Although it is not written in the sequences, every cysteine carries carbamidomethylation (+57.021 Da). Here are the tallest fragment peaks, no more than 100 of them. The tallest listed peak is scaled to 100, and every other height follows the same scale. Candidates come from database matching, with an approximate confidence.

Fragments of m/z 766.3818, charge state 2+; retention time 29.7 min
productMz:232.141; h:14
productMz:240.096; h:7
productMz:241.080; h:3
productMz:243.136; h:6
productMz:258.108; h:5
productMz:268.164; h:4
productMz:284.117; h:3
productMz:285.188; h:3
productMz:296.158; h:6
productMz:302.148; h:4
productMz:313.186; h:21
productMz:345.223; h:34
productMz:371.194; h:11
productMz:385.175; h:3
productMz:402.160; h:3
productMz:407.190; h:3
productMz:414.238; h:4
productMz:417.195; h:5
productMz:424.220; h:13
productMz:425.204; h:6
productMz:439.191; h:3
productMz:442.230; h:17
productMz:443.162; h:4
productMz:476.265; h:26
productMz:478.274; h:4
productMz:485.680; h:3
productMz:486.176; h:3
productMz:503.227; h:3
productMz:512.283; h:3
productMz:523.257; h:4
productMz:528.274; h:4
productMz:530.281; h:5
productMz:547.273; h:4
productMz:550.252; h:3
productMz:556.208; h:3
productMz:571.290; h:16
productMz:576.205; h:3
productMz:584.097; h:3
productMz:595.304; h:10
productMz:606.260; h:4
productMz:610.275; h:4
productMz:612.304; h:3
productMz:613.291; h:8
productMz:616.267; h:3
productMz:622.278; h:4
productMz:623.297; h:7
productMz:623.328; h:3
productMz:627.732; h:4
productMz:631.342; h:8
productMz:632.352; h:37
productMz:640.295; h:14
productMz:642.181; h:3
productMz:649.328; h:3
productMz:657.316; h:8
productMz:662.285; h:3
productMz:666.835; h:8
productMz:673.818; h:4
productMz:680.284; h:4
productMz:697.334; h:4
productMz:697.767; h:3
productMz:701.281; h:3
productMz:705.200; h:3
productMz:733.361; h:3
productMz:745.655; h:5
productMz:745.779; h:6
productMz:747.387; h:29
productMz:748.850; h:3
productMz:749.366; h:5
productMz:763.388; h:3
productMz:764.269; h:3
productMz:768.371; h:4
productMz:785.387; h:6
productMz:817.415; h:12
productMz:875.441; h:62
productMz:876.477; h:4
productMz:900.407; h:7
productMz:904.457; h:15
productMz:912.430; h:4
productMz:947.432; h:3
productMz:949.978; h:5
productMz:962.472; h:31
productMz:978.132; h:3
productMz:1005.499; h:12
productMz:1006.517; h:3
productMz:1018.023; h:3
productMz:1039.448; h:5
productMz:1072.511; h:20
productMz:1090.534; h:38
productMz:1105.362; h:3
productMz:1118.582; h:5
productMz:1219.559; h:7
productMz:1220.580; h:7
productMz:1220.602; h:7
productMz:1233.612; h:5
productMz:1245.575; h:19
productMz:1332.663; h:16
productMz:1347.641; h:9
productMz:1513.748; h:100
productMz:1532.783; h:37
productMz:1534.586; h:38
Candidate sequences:
1. QALEQSGADGVMIGR (prob. 0.99)
Modified residues: none
Monoisotopic mass: 1530.7460 Da
Explained intensity: 47%
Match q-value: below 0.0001
Species: Caulobacter vibrioides
Explained peaks: 232.141 is y2; 240.096 is EQ-18 internal; 243.136 is LE internal; 258.108 is EQ internal; 285.188 is a3; 296.158 is b3-17; 313.186 is b3; 345.223 is y3; 371.194 is LEQ internal; 402.160 is EQSG internal; 414.238 is a4; 424.220 is b4-18; 425.204 is b4-17; 442.230 is b4; 476.265 is y4; 632.352 is y6; 640.295 is b6-17; 657.316 is b6; 666.835 is y13(2+); 747.387 is y7; 785.387 is b8; 875.441 is y9; 900.407 is b9; 962.472 is y10; 1072.511 is y11-18; 1090.534 is y11; 1219.559 is y12; 1332.663 is y13

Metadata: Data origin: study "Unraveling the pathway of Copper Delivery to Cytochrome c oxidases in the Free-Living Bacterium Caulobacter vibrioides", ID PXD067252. Origin (species): Caulobacter vibrioides NA1000. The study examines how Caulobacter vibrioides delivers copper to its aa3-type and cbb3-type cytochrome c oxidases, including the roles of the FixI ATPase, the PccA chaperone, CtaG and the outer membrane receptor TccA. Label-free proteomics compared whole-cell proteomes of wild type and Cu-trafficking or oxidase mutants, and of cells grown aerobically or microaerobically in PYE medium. Conditions of this sample: strain: NA1000; material: whole cells. Enzyme used for proteolysis: trypsin. Analysis was carried out on timsTOF Pro.